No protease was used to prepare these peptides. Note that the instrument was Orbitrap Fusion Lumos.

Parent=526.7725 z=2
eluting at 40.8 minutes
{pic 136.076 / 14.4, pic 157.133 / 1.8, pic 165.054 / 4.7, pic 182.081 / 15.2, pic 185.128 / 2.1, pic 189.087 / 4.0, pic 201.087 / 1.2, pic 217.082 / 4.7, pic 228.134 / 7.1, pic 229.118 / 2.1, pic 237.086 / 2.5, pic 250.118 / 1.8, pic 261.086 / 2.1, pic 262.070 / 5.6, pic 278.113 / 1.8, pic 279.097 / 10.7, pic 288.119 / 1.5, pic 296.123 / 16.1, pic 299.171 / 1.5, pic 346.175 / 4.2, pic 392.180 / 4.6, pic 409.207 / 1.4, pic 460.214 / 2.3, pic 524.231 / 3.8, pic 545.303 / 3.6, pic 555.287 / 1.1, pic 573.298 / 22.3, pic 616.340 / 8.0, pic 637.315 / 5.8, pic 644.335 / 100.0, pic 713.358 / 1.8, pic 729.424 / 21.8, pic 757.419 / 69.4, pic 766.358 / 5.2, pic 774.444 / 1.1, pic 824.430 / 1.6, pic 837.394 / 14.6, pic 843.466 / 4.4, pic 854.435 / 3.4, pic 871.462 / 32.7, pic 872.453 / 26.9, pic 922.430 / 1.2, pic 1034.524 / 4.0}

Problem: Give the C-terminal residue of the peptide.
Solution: Tyrosine, symbol Y.

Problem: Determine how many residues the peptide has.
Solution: 9 amino acid residues.

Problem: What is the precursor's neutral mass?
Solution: 1051.530 Da, from (m/z − 1.00728) × 2.

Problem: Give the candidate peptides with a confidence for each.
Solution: RESSLALNY
Chance of being right: 99%

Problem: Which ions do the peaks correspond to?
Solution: y1 (182.081) | y2 (296.123) | y3 (409.207) | b4 (460.214) | b5 (573.298) | b6 (644.335) | b7 (757.419) | b8 (871.462) | y2-H2O (278.113) | y2-NH3 (279.097) | y3-NH3 (392.180) | b5-H2O (555.287) | b8-NH3 (854.435) | a5 (545.303) | a6 (616.340) | a7 (729.424) | a8 (843.466) | int(LA-CO) (157.133) | int(LA) (185.128) | int(LN) (228.134) | int(ALN) (299.171) | imm Y (136.076)
Likely interfering peptide: SEAELMRSM (2+, m/z 527.24): b2 (217.082) | b3 (288.119) | y4 (524.231) | y5 (637.315) | y6 (766.358) | y7 (837.394)